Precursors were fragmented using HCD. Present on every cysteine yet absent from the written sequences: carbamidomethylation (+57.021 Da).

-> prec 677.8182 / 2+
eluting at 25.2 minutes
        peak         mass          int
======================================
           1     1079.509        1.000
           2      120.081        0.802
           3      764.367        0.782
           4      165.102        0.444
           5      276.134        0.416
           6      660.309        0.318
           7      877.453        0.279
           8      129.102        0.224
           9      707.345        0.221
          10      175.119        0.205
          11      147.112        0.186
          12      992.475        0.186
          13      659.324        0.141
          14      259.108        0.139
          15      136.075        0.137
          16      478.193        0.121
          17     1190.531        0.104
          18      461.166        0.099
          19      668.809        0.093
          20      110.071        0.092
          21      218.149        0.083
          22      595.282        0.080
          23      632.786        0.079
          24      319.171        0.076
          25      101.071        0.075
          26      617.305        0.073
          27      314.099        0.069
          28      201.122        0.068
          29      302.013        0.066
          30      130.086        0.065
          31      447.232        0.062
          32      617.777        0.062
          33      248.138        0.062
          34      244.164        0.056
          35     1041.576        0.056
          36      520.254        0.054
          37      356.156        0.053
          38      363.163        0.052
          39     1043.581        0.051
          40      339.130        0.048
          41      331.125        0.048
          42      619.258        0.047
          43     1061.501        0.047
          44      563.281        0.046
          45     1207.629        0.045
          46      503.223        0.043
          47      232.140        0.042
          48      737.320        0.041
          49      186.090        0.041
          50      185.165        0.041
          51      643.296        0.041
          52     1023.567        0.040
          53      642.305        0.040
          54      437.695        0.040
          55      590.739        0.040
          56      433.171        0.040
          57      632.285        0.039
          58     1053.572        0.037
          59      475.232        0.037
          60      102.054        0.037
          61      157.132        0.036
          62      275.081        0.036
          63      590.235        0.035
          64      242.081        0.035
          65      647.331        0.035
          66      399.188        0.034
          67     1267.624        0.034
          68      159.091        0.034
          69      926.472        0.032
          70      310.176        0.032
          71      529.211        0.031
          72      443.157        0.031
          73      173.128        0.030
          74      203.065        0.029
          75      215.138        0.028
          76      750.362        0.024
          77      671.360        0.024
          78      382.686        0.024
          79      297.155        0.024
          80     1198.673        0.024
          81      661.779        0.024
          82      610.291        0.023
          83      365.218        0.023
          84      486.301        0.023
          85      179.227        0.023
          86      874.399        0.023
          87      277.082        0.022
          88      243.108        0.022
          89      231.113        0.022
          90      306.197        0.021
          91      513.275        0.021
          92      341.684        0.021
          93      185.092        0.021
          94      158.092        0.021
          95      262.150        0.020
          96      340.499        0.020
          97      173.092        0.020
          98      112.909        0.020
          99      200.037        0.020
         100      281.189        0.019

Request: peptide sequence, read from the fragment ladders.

With m/z 677.8182 and charge 2+, the precursor has a neutral mass of 1353.622 Da.

y ions in order from the C-terminus, measured from water plus a proton (19.018):
y1 175.119: +156.101 = R
y2 232.140: +57.021 = G
y3 319.171: +87.031 = S
y4 447.232: +128.061 = Q
y5 610.291: +163.059 = Y
y6 707.345: +97.054 = P
y7 764.367: +57.022 = G
y8 877.453: +113.086 = L/I
y9 992.475: +115.022 = D
y10 1079.509: +87.034 = S
From: last y ion; to: whole peptide (MH+); difference: 275.12 = a gap that could be F + Q, or K + M(+15.99)

From the N-terminus, the b series, with one proton (1.007) as its origin:
b2 276.134: +275.127 = a gap that could be F + Q, or K + M(+15.99)
b3 363.163: +87.029 = S
b4 478.193: +115.030 = D

Reading, N- to C-terminus: [275.127 Da]SDLGPYQSGR (unresolved stretches are given as masses). Read L as L or I.

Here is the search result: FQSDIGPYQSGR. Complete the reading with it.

Gap 275.127 -> FQ (275.127)
Whole peptide: calculated 1353.631 Da, measured 1353.622.

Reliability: confident
What each peak is: [(175.119, "y1+"), (232.140, "y2+"), (319.171, "y3+"), (447.232, "y4+"), (610.291, "y5+"), (707.345, "y6+"), (764.367, "y7+"), (382.686, "y7++"), (877.453, "y8+"), (992.475, "y9+"), (1079.509, "y10+"), (276.134, "b2+"), (363.163, "b3+"), (478.193, "b4+"), (158.092, "y1-NH3+"), (1061.501, "y10-H2O+"), (1190.531, "y11-NH3+"), (595.282, "y11-H2O++"), (259.108, "b2-NH3+"), (461.166, "b4-NH3+"), (248.138, "a2+"), (668.809, "prec-H2O++"), (203.065, "int. SD"), (331.125, "int. QSD"), (101.071, "Imm-Q"), (120.081, "Imm-F"), (136.075, "Imm-Y")]